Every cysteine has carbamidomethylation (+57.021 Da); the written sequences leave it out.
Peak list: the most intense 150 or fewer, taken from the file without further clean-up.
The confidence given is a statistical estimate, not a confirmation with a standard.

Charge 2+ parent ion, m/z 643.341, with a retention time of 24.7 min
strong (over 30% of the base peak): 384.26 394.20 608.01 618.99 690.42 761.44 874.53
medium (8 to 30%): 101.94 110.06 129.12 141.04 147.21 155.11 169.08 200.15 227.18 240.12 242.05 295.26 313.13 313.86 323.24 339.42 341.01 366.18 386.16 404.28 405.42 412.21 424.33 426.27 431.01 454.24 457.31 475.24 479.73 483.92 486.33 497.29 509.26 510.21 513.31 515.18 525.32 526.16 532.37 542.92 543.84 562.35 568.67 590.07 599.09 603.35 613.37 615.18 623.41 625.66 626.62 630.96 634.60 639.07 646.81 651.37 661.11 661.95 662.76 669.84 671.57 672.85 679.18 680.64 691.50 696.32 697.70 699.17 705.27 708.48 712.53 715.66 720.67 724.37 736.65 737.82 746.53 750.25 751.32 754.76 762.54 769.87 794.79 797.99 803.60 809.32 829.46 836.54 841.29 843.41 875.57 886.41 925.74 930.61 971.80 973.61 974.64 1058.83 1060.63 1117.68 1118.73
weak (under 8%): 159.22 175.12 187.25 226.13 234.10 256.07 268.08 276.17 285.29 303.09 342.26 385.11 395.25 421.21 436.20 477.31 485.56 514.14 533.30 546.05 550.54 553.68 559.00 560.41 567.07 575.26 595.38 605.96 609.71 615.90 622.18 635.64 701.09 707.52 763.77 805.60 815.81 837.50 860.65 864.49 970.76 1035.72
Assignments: y1 +K at 147.21 | y2 +E at 276.17 | y4 +GA at 404.28 | y5 +A at 475.24 | y6 +G at 532.37 | y7 +A at 603.35 | y8 +S at 690.42 | y9 +A at 761.44 | y10 +I at 874.53 | y11 +V at 973.61 | y12 +S at 1060.63 | y13 +G at 1117.68 | y14++ +P at 608.01 | b2 +AP at 169.08 | b3 +G at 226.13 | b4 +S at 313.13 | b5 +V at 412.21 | b6 +I at 525.32 | y5-H2O at 457.31 | b4-H2O at 295.26 | b5-H2O at 394.20 | b11-H2O at 864.49 | a4 at 285.29 | a5 at 384.26 | prec-H2O++ at 634.60 | y6 isotope at 533.30 | y8 isotope at 691.50 | y9 isotope at 762.54 | y10 isotope at 875.57 | y11 isotope at 974.64 | y13 isotope at 1118.73
Proposed peptide: APGSVIASAGAGAEK
Chance of being right: 99%
Calculated monoisotopic mass: 1284.6674 Da
Explained intensity: 37%
Cleavages seen: 13 of 14

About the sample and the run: Taxon: Toxoplasma gondii. The peptides come from proteins digested with trypsin. MS/MS acquired on Orbitrap Eclipse. Fragment m/z values are accurate only to about 0.5.